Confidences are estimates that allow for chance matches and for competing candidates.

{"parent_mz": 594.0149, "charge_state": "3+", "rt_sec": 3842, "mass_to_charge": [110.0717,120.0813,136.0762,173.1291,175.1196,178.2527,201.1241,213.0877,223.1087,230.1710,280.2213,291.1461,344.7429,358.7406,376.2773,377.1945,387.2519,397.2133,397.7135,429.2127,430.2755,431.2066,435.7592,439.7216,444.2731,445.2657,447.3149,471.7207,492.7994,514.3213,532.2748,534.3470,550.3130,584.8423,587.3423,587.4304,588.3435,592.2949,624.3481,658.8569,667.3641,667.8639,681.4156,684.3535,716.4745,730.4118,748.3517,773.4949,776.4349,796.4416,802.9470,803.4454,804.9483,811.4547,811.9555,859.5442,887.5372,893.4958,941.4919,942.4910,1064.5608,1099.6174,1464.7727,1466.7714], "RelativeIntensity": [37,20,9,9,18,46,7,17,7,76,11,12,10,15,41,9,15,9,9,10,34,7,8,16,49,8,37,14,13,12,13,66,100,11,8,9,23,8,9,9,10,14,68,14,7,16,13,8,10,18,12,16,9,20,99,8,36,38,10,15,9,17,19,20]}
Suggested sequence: [+229.1629]-K[+229.1629]EGNPDFSAK[+229.1629], secure, 99%
Modified residues: a TMT 6/10/11-plex tag on the N-terminus, a TMT 6/10/11-plex tag on K1 and a TMT 6/10/11-plex tag on K10 | Calculated monoisotopic mass: 1779.0135 Da | Intensity explained: 54% | Order taken from the database: none
Annotated peaks: F immonium at 120.08 | int. PD at 213.09 | whole tag at 230.17 | b2++ at 358.74 | y1 at 376.28 | b3++ at 387.25 | b4-NH3++ at 435.76 | b4++ at 444.27 | y2 at 447.31 | b5++ at 492.80 | y3 at 534.35 | b6++ at 550.31 | b1 at 587.43 | parent-NH3+++ at 588.34 | b8-NH3++ at 658.86 | b8++ at 667.36 | b8++ iso1 at 667.86 | y4 at 681.42 | b2 at 716.47 | b3 at 773.49 | y5 at 796.44 | a4 at 859.54 | b4 at 887.54 | y6 at 893.50 | y8 at 1064.56 | b6 at 1099.62

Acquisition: Material from Desulfitobacterium hafniense DCB-2 was analysed. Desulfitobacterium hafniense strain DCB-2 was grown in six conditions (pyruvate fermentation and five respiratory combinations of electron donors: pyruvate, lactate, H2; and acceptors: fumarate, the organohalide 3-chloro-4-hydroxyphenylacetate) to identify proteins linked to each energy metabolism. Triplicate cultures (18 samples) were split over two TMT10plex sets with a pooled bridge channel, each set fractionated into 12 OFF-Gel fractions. Conditions of this sample: strain: DCB-2; material: cells; extract: OFF-Gel peptide fraction; fraction: 04. Digestion protease: trypsin. Recorded with HCD fragmentation (instrument: Orbitrap Fusion Lumos).